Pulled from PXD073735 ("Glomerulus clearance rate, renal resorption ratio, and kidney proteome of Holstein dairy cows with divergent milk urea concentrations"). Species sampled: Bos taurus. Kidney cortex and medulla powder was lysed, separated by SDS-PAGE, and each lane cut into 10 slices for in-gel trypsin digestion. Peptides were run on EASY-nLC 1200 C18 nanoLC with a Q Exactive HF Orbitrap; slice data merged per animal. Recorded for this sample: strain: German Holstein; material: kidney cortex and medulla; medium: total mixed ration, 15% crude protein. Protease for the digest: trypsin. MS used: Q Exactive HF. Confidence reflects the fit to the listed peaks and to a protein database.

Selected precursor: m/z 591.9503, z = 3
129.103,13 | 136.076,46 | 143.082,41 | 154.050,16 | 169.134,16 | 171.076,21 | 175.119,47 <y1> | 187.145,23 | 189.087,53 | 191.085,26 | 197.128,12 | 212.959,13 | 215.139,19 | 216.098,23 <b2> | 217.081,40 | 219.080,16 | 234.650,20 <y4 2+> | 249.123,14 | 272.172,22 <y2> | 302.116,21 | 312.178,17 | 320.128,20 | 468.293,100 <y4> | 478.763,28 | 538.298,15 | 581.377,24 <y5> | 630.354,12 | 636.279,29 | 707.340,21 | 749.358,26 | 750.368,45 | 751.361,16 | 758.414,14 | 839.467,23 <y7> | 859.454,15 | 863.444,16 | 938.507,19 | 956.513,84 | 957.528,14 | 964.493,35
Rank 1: SQDSGIAEM(+15.99)EELPVPR [0.90]
Theoretical neutral mass: 1772.8251 Da; Error: +2.2 ppm; Intensity explained: 24%; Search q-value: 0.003; Source protein: Phytanoyl-CoA hydroxylase interacting protein-like (PHYHIPL, Q32L96); Position in protein: 39-54; Taxon: Bos taurus
Likely interfering peptide: ISQTNYIPTQQDVLR, 3+, precursor 592.65. Ions: y5 630.354, b6 707.340, y6 758.414, y8 956.513